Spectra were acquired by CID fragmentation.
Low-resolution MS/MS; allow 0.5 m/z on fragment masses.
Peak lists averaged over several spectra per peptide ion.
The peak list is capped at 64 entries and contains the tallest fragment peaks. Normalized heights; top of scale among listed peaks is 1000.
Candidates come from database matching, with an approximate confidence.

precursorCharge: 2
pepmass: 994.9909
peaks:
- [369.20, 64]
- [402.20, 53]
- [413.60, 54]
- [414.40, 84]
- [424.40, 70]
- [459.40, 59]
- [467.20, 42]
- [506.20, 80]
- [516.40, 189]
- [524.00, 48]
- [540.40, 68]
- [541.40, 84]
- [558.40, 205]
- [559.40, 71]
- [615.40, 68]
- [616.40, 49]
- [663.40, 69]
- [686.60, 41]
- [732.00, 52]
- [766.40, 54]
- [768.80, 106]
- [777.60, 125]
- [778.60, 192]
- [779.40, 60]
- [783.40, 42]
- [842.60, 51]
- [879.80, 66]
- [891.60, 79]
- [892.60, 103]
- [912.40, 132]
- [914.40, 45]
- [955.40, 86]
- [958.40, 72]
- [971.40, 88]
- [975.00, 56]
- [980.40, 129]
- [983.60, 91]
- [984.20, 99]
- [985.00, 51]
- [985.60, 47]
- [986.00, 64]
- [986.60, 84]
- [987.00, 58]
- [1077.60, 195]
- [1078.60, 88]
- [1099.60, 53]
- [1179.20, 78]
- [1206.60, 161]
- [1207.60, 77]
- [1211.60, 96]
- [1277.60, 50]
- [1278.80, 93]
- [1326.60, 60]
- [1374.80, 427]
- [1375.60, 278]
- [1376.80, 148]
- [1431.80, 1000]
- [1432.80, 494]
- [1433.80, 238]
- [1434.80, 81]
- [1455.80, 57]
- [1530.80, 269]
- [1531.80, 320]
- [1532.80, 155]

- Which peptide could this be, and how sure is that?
  C[+57.0215]AAGVVGPAEADIDFDIIR (confidence 0.99)

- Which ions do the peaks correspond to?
  459.40 b5; 516.40 y4; 540.40 b6-H2O; 558.40 b6; 559.40 b6 isotope; 615.40 b7; 663.40 y5; 778.60 y6; 779.40 y6 isotope; 783.40 b9; 879.80 y17^2+; 891.60 y7; 912.40 b10; 983.60 b11; 986.00 precursor-H2O^2+; 1077.60 y9; 1078.60 y9 isotope; 1206.60 y10; 1207.60 y10 isotope; 1211.60 b13; 1277.60 y11; 1326.60 b14; 1374.80 y12; 1431.80 y13; 1432.80 y13 isotope; 1455.80 b15-H2O; 1530.80 y14; 1531.80 y14 isotope

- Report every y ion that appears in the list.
  y4, y5, y6, y7, y9, y10, y11, y12, y13, y14 and y17.

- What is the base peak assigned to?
  The ion at m/z 1431.80 is y13, corresponding to the last 13 residues (GPAEADIDFDIIR), charge 1+.